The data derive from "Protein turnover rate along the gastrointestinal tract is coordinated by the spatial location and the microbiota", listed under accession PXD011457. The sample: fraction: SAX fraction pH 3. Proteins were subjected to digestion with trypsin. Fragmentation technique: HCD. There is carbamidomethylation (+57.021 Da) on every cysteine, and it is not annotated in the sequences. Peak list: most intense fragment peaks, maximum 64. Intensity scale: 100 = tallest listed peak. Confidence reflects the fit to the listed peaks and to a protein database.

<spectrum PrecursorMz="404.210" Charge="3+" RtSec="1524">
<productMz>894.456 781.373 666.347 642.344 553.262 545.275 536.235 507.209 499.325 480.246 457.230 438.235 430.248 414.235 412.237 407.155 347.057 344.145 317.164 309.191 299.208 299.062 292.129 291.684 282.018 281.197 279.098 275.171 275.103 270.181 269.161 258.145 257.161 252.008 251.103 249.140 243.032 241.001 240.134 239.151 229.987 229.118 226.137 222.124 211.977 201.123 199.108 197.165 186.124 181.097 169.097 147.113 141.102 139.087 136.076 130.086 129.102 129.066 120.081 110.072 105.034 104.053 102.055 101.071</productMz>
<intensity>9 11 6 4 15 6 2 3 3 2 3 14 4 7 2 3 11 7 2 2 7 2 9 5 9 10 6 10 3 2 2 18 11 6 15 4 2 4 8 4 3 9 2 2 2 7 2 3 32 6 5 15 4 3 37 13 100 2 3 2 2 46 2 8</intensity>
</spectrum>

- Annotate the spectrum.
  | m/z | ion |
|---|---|
| 147.113 | y1 |
| 275.171 | y2 |
| 438.235 | y3 |
| 553.262 | y4 |
| 666.347 | y5 |
| 781.373 | y6 |
| 894.456 | y7 |
| 317.164 | b3 |
| 430.248 | b4 |
| 545.275 | b5 |
| 129.102 | y1-H2O |
| 130.086 | y1-NH3 |
| 257.161 | y2-H2O |
| 258.145 | y2-NH3 |
| 536.235 | y4-NH3 |
| 412.237 | b4-H2O |
| 299.208 | internal GKI |
| 344.145 | internal DID |
| 407.155 | internal DYQ |
| 414.235 | internal GKID |
| 457.230 | internal IDID |
| 507.209 | internal DIDY |
| 101.071 | imm(Q) |
| 104.053 | imm(M) |
| 136.076 | imm(Y) |

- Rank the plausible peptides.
  MGKIDIDYQK
Estimated probability: 99%
Other possibilities: none

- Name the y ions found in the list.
  y1, y2, y3, y4, y5, y6 and y7.

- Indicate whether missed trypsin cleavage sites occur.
  1 missed: after K3.